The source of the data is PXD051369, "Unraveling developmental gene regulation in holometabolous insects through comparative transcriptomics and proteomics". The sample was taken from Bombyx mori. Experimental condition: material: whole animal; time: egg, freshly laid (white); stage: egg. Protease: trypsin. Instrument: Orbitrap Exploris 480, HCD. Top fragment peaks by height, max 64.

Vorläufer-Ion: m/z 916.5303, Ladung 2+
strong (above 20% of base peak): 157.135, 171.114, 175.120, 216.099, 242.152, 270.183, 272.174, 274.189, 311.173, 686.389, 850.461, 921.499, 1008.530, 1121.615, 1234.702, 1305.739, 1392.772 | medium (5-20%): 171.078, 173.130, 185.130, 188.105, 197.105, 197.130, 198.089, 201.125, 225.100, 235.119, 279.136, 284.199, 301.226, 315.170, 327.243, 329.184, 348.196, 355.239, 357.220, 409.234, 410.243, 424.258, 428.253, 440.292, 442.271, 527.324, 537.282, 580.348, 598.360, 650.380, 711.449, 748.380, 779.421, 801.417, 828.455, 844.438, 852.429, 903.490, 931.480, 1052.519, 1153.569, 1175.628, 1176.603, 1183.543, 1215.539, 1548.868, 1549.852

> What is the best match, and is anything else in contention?
#1 AVLK[+27.9949]SAILSAAELQHPR (confidence 0.90)

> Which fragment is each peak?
[(175.12, "y1"), (272.17, "y2"), (409.23, "y3"), (650.38, "y5"), (779.42, "y6"), (850.46, "y7"), (921.50, "y8"), (1008.53, "y9"), (1121.62, "y10"), (1234.70, "y11"), (1305.74, "y12"), (1392.77, "y13"), (1548.87, "y14"), (171.11, "b2"), (284.20, "b3"), (440.29, "b4"), (527.32, "b5"), (598.36, "b6"), (711.45, "b7"), (903.49, "y8-H2O"), (580.35, "b6-H2O"), (157.14, "int AI-CO"), (173.13, "int LS-CO"), (185.13, "int AI"), (201.13, "int LS"), (235.12, "int HP"), (242.15, "int LQ"), (270.18, "int LK[+27.9949]"), (315.17, "int K[+27.9949]SA"), (428.25, "int LK[+27.9949]SA")]